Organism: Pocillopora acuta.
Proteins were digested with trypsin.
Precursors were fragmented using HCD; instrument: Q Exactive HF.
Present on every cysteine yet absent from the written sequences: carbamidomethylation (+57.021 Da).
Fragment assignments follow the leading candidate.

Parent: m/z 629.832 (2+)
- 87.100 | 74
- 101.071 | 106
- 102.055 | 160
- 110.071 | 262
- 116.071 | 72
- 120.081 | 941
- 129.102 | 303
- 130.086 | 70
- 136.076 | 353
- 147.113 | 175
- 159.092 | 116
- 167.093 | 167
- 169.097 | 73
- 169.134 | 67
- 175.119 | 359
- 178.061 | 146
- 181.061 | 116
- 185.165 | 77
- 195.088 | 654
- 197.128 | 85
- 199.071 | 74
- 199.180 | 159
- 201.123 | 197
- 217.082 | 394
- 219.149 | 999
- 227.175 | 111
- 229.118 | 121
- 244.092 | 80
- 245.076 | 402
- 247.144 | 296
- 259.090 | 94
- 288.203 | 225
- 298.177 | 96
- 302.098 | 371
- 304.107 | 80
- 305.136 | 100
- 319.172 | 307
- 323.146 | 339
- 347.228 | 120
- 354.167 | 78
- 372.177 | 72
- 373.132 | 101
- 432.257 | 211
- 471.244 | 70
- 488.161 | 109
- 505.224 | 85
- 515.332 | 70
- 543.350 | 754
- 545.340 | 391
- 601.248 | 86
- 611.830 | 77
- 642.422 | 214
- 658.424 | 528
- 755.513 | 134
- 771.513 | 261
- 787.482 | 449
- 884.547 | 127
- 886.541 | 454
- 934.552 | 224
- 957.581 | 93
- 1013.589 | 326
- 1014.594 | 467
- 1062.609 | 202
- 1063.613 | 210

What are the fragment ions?
658.42 y6, 1014.59 y10, 886.54 y8, 245.08 b2, 217.08 a2, 545.34 y5, 302.10 b3, 175.12 y1, 319.17 y3, 771.51 y7, 432.26 y4, 102.06 imm E, 488.16 b5, 373.13 b4, 957.58 y9, 601.25 b6, 244.09 internal GAD

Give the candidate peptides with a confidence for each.
DEGADIILIGSR
Confidence: fairly confident, 90%
Probably co-isolated: FVEEIVPVTVK (2+), giving 147.11 y1, 247.14 b2, 347.23 y3, 543.35 y5, 642.42 y6, 884.55 y8, 1013.59 y9